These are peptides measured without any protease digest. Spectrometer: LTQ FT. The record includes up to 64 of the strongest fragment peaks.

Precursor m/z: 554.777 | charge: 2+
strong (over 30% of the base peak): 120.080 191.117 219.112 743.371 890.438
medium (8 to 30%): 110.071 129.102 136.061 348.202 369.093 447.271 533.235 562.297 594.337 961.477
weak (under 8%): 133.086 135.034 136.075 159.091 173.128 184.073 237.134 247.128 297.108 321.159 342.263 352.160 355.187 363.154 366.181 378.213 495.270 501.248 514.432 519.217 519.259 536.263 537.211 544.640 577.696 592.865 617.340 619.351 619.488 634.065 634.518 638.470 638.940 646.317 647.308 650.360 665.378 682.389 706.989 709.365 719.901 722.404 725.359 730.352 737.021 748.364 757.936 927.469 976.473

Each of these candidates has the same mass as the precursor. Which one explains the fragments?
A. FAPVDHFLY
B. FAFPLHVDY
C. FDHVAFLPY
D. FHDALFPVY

It's B: FAFPLHVDY. Matched b and y ion counts: 4 for A, 9 for B, 2 for C and 3 for D.

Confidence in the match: near certain, 99%
Fragment annotation:
* 110.071 = imm. H
* 120.080 = imm. F
* 136.075 = imm. Y
* 191.117 = a2
* 219.112 = b2
* 237.134 = internal HV
* 297.108 = y2
* 348.202 = internal PLH
* 352.160 = internal HVD
* 366.181 = b3
* 447.271 = internal PLHV
* 495.270 = internal FPLH
* 533.235 = y4
* 562.297 = internal PLHVD
* 646.317 = y5
* 725.359 = y6-H2O
* 743.371 = y6
* 890.438 = y7
* 927.469 = b8
* 961.477 = y8